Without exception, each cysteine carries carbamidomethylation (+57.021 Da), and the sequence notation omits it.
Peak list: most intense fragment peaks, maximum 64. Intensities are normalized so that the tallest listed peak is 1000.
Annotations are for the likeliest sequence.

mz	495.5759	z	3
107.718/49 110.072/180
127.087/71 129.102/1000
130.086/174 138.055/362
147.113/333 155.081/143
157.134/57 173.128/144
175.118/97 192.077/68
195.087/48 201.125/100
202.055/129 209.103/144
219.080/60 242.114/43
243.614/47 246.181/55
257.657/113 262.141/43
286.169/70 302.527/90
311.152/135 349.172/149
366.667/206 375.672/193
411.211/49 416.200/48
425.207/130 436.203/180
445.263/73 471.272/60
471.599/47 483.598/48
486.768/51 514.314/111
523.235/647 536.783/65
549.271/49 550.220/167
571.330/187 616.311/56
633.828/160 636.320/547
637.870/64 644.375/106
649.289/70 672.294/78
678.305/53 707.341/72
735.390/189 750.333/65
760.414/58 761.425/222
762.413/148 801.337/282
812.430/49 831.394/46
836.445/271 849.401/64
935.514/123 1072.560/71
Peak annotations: 147.11 y1 | 262.14 y2 | 349.17 y3 | 436.20 y4 | 523.24 y5 | 636.32 y6 | 735.39 y7 | 836.45 y8 | 935.51 y9 | 1072.56 y10 | 536.78 y10++ | 633.83 y12++ | 707.34 y13++ | 219.08 b2 | 550.22 b5 | 649.29 b6 | 750.33 b7 | 375.67 b7++ | 849.40 b8 | 425.21 b8++ | 129.10 y1-H2O | 130.09 y1-NH3 | 155.08 b2-CH4SO | 366.67 b7-H2O++ | 831.39 b8-H2O | 416.20 b8-H2O++ | 173.13 internal VT-CO | 195.09 internal GH | 201.13 internal VT | 110.07 imm. H
Best hit: AM(ox)GHHVTVISSSDK (very high, 99%)
Modifications: oxidation on M2
Chemical formula: C61H101N19O22S
Monoisotopic mass: 1483.7089 Da
Matched intensity: 63%
Bonds covered: 12 of 13
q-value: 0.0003
Stretches of unproven order: G3-H4

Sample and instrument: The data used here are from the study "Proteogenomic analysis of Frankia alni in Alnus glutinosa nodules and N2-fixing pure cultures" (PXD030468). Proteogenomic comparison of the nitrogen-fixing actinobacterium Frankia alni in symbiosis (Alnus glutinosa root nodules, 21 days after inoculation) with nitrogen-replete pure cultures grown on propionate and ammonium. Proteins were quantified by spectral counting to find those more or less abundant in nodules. Sample details: organism: Frankia alni; strain: ACN14a. Peptides were generated by digestion with trypsin. Analysis was carried out on Q Exactive HF.